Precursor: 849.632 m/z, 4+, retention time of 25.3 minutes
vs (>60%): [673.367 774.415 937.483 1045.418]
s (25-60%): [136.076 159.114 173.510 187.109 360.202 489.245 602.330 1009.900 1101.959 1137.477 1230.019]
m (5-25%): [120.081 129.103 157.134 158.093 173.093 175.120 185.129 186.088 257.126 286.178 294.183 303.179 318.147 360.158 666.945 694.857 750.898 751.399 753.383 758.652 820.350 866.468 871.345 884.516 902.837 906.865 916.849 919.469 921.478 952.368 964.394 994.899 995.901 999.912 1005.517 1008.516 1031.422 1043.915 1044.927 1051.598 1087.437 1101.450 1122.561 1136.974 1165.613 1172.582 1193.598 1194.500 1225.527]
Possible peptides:
  SVVSC(+57.02)DIEC(+57.02)HFHNDTGC(+57.02)AIANAYTALEGGAR - 0.99
PTMs: carbamidomethylation on C5, carbamidomethylation on C9 and carbamidomethylation on C17 | Formula: C140H215N43O50S3 | Theoretical neutral mass: 3394.4765 Da | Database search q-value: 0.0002 | Stretches of unproven order: S1-V2, S4-C17, G29-A30
Peak annotations:
m/z 774.415: y8
m/z 1045.418: b18++
m/z 937.483: y9
m/z 673.367: y7
m/z 602.330: y6
m/z 489.245: y5
m/z 360.202: y4
m/z 159.114: a2
m/z 187.109: b2
m/z 136.076: imm Y
m/z 1101.959: b19++
m/z 1137.477: b20++
m/z 1009.900: b17++
m/z 1230.019: b22++
m/z 1122.561: y11
m/z 1194.500: b21++
m/z 820.350: b22+++
m/z 1008.516: y10
m/z 1193.598: y12
m/z 286.178: b3
m/z 120.081: imm F
m/z 186.088: AN internal
m/z 157.134: AI-CO internal
m/z 758.652: b20+++
m/z 175.120: y1
m/z 185.129: AI internal
m/z 158.093: y1-NH3
m/z 173.093: TA internal
m/z 919.469: y9-H2O
m/z 257.126: ANA internal
m/z 303.179: y3

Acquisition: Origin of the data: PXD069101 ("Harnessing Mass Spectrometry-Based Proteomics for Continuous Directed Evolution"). Sample source (organism): Saccharomyces cerevisiae. Digestion: trypsin. Peptides were fragmented with HCD.